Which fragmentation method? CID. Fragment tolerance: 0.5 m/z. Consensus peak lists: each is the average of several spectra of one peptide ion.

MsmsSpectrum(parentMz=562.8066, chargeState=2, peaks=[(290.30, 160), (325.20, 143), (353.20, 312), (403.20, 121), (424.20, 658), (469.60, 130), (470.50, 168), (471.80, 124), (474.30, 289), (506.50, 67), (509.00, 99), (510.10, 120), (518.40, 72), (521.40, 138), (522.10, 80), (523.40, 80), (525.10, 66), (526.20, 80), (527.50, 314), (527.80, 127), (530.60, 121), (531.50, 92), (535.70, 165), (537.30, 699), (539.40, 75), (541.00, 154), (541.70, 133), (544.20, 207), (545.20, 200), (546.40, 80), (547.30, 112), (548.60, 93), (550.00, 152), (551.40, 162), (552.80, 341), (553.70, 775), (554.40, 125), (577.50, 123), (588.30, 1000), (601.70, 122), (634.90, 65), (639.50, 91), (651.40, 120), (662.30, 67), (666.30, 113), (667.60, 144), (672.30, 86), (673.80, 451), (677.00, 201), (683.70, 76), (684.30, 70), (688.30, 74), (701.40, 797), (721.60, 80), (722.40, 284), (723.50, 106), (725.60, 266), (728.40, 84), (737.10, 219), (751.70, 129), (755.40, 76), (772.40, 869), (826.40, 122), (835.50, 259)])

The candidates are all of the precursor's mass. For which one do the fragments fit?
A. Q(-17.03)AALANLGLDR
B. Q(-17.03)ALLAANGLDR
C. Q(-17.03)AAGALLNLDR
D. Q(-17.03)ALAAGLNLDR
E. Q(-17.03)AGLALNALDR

E: Q(-17.03)AGLALNALDR.

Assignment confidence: firm, 99%
Ion assignments: 290.30 y2+ +DR, 403.20 y3+ +L, 474.30 y4+ +A, 588.30 y5+ +N, 701.40 y6+ +L, 772.40 y7+ +A, 471.80 y9++ +GL, 353.20 b4+, 424.20 b5+ +A, 537.30 b6+ +L, 651.40 b7+ +N, 722.40 b8+ +A, 835.50 b9+ +L, 684.30 y6-NH3+, 755.40 y7-NH3+, 325.20 a4+, 553.70 parent-H2O++, 723.50 b8+ iso1